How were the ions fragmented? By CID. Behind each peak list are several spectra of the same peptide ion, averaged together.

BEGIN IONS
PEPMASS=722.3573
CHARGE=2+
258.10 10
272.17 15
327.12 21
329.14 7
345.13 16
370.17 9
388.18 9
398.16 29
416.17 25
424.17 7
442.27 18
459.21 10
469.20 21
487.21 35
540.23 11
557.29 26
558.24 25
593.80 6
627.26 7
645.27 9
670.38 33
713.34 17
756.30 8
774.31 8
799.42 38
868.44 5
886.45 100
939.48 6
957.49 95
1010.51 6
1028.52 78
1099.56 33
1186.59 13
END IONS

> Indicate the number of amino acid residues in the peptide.
The peptide is 15 residues long.

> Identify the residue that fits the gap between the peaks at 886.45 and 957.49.
The gap amounts to 71.04; the matching residue is alanine (A) at residue mass 71.04.

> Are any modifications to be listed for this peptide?
Negative.

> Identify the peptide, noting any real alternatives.
  ADASAAASELDGLPR, 99%

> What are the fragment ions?
y8 (886.45), y9 (957.49), y10 (1028.52), y7 (799.42), b6 (487.21), y6 (670.38), y11 (1099.56), b5-H2O (398.16), y5 (557.29), b5 (416.17), b7 (558.24), b6-H2O (469.20), b4-H2O (327.12), y4 (442.27), precursor-H2O^2 (713.34), b4 (345.13), y2 (272.17), y12 (1186.59), b7-H2O (540.23), a6 (459.21), b3 (258.10), a5 (388.18), b8 (645.27), b9-H2O (756.30), b9 (774.31), b8-H2O (627.26), y9-H2O (939.48), y12^2 (593.80), y10-H2O (1010.51), y8-H2O (868.44)

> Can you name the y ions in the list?
y2, y4, y5, y6, y7, y8, y9, y10, y11 and y12.

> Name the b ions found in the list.
b3, b4, b5, b6, b7, b8 and b9.